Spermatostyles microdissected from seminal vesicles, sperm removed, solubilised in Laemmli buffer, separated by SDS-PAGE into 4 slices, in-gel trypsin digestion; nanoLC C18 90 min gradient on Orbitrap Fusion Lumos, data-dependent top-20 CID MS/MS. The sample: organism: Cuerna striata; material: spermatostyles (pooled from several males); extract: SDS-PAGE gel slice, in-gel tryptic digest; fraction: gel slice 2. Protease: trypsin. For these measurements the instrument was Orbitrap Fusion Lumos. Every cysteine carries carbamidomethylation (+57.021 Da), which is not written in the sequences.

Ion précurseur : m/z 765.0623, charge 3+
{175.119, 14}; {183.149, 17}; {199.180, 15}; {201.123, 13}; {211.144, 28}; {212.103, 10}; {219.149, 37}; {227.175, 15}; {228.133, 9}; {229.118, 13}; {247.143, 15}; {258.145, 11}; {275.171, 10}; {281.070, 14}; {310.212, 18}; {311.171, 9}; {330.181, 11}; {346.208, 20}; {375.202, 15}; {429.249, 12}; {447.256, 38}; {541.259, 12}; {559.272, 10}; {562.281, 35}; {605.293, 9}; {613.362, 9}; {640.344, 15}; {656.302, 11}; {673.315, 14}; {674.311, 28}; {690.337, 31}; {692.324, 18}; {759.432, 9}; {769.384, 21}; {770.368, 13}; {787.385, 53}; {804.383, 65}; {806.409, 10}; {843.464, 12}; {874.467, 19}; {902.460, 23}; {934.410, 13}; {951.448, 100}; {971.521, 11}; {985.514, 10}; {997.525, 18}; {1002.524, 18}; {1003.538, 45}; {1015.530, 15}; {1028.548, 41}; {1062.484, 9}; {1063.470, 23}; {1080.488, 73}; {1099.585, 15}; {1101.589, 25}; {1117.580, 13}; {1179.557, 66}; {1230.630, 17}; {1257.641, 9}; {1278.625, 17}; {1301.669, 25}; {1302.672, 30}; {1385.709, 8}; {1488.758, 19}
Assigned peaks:
* 275.171 = y2+ +QK
* 346.208 = y3+ +A
* 447.256 = y4+ +T
* 562.281 = y5+ +D
* 690.337 = y6+ +Q
* 804.383 = y7+ +N
* 951.448 = y8+ +F
* 1080.488 = y9+ +E
* 1179.557 = y10+ +V
* 1278.625 = y11+ +V
* 1488.758 = y13+ +PL
* 247.143 = b2+ +FV
* 375.202 = b3+ +Q
* 605.293 = b5+ +TE
* 692.324 = b6+ +S
* 902.460 = b8+ +LP
* 1015.530 = b9+ +L
* 258.145 = y2-NH3+
* 429.249 = y4-H2O+
* 673.315 = y6-NH3+
* 934.410 = y8-NH3+
* 1062.484 = y9-H2O+
* 1063.470 = y9-NH3+
* 674.311 = b6-H2O+
* 787.385 = b7-H2O+
* 997.525 = b9-H2O+
* 219.149 = a2+
* 874.467 = a8+
* 183.149 = int LP-CO
* 201.123 = int SL
* 211.144 = int LP
* 228.133 = int VQ
* 229.118 = int VE
* 310.212 = int PLV
First choice: FVQTESLPLVVEFNQDTAQK 99%
PTMs: none
Molecular formula: C103H161N25O34
Theoretical neutral mass: 2292.1638 Da
Precursor mass error: +0.6 ppm
Share of listed intensity explained: 65%
Backbone bonds with an ion: 16 of 19
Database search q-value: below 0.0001
From protein: protein disulfide-isomerase (g.27572, A0A1B6FNJ8)
Residues: 225-244
Measured neutral mass: 2292.165 Da